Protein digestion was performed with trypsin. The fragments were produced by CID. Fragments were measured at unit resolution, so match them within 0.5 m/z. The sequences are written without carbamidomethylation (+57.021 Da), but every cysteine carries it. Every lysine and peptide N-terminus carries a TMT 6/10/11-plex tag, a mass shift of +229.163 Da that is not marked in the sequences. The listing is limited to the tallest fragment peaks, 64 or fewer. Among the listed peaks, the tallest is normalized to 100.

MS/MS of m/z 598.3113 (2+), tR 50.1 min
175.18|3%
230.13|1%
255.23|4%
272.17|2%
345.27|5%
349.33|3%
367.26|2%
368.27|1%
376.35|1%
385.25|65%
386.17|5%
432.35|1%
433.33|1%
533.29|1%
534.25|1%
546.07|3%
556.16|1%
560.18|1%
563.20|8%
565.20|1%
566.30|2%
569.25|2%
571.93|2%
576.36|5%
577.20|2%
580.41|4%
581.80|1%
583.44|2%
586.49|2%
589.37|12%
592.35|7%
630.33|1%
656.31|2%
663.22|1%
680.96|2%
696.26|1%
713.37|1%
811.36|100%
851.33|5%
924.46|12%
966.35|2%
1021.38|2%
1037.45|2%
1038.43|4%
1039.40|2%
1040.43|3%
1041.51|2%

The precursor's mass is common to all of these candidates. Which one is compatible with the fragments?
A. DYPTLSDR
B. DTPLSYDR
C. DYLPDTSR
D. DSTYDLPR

Best fit: D
Number of matched b and y ions: 4 for A, 5 for B, 4 for C and 12 for D.

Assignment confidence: 99%
Fragment assignments: 175.18 -> y(1), 255.23 -> y(2)-NH3, 272.17 -> y(2), 345.27 -> b(1), 385.25 -> y(3), 386.17 -> y(3) isotope, 589.37 -> p-H2O^2, 811.36 -> b(5), 851.33 -> y(7), 924.46 -> b(6)